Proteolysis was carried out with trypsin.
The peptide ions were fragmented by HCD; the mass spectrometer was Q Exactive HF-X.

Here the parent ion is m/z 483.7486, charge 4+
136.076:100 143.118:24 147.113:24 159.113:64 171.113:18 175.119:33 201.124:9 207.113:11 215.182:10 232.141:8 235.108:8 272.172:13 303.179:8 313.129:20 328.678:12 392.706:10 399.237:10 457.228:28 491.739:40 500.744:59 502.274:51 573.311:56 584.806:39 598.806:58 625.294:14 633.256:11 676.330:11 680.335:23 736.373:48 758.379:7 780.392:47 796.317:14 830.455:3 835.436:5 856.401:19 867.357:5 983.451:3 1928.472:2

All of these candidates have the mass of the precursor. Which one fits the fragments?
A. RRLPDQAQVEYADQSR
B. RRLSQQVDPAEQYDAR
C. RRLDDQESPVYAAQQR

RRLDDQESPVYAAQQR (C). Totals of matched b and y ions: 1 for A, 1 for B and 12 for C.

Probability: 0.99
Peak annotations: 175.12 y1+; 303.18 y2+; 502.27 y4+; 573.31 y5+; 736.37 y6+; 835.44 y7+; 328.68 b5++; 392.71 b6++; 457.23 b7++; 500.74 b8++; 598.81 b10++; 680.34 b11++; 983.45 b8-NH3+; 491.74 b8-H2O++; 207.11 internal YA-CO; 235.11 internal YA; 136.08 immonium Y